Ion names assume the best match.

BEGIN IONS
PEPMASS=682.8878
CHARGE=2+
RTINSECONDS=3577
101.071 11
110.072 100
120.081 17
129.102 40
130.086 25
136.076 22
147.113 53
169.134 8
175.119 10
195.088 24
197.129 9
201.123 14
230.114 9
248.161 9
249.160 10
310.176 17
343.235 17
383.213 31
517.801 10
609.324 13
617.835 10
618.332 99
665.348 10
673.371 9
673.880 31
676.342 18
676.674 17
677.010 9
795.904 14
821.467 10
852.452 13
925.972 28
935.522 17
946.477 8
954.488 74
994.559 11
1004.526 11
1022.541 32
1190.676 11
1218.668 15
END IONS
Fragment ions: 147.113 -> y1 +K, 343.235 -> y3 +PV, 609.324 -> b5, 821.467 -> b7 +VL, 935.522 -> b8 +N, 1022.541 -> b9 +S, 1218.668 -> b11 +PV, 129.102 -> y1-H2O, 130.086 -> y1-NH3, 1004.526 -> b9-H2O, 1190.676 -> a11, 673.880 -> precursor-H2O++, 120.081 -> immonium F, 136.076 -> immonium Y
Call: FAYRAVLNSPVK
Est. probability: 90%
Mods: none
Monoisotopic mass: 1363.7612 Da
Error: -0.1 ppm
Explained intensity: 35%
Cleavages seen: 5 of 11
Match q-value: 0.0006
Residues the ladder does not order: F1-A5, V6-L7, P10-V11

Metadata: The sample was prepared from Mus musculus. Sample conditions: strain: C57BL/10J; extract: SDS lysate, MED FASP LysC and trypsin digest. Enzyme: trypsin. Instrument: Q Exactive HF; fragmentation: HCD.